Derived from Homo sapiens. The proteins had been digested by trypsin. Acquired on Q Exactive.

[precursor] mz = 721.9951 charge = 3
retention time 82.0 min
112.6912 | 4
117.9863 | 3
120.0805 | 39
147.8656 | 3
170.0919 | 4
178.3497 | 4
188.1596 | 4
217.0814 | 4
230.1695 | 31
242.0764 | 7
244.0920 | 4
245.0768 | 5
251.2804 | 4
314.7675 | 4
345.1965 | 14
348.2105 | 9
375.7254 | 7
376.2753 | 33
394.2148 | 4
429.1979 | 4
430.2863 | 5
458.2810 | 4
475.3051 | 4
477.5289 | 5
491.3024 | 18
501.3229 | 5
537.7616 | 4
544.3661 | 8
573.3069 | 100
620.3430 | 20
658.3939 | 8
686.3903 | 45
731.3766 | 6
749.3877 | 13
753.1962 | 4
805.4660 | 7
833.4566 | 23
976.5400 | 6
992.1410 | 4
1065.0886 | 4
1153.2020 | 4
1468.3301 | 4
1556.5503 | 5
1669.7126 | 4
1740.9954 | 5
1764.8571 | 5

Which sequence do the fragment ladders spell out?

A precursor at m/z 721.9951 with charge 3+ means a neutral mass of 2162.963 Da.

The y series goes from the C-terminus, and its starting value is water plus a proton (19.018):
y1 376.2753: +357.2575 = K(+229.16)
y2 491.3024: +115.0271 = D
y3 620.3430: +129.0406 = E
y4 749.3877: +129.0447 = E
From the final y ion to the whole peptide (MH+): 1414.58 = an unread stretch

b ions, from the N-terminus, starting at a proton (1.007):
b1 345.1965: +344.1892 = D with the terminal +229.16
b2 458.2810: +113.0845 = L/I
b3 573.3069: +115.0259 = D
b4 686.3903: +113.0834 = L/I
b5 833.4566: +147.0663 = F

Given the precursor mass, the b ion at 833.4566 and the y ion at 749.3877 break bonds that are 582.13 apart: an unread stretch

These steps get as far as (tmt)-DLDLF<gap 582.13>EEDK(tmt), leaving the gaps open. Any L could be I.

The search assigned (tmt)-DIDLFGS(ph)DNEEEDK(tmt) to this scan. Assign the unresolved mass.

- GS(ph)DNE: calculated 582.132, observed 582.13
Peptide mass: 2162.966 Da (calculated).

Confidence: 99%
What each peak is:
376.2753,y1 +K(tmt)
491.3024,y2 +D
620.3430,y3 +E
749.3877,y4 +E
345.1965,b1 +(tmt)-D
458.2810,b2 +I
573.3069,b3 +D
686.3903,b4 +L
833.4566,b5 +F
731.3766,y4-H2O
430.2863,a2
658.3939,a4
805.4660,a5
217.0814,internal ED-CO
244.0920,internal NE
245.0768,internal ED
120.0805,F immonium
230.1695,whole tag